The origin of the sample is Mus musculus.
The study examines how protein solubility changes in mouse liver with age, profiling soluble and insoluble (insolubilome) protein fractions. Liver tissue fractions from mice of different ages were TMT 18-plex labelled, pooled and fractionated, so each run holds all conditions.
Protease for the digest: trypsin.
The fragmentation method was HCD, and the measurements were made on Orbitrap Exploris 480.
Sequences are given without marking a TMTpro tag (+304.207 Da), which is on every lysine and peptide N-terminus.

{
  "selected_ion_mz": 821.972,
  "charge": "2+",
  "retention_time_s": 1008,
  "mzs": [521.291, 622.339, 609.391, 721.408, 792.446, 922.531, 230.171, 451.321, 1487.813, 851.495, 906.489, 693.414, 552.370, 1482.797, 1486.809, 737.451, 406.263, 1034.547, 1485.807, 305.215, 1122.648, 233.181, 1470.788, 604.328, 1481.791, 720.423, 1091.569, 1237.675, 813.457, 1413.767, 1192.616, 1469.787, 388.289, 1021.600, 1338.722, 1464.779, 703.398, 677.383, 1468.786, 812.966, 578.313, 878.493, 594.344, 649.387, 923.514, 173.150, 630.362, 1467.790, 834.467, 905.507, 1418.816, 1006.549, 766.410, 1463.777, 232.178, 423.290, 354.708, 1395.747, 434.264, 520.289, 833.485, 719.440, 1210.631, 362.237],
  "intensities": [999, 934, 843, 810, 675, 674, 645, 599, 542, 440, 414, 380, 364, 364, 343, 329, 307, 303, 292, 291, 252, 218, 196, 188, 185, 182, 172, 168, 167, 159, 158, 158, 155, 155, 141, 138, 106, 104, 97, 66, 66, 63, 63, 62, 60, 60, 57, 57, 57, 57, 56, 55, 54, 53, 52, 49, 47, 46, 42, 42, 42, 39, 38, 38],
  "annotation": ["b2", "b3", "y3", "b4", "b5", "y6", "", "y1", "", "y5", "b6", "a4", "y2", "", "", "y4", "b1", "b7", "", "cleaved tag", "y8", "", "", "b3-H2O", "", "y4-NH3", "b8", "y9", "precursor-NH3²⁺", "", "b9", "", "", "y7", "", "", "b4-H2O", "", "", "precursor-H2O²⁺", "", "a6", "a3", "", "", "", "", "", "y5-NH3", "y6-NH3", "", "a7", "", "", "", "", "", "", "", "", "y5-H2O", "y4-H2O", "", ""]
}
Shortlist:
  TDTVANQGTK (99%)
Modified residues: only the fixed ones
Organism: Mus musculus
Observed mass: 1641.929 Da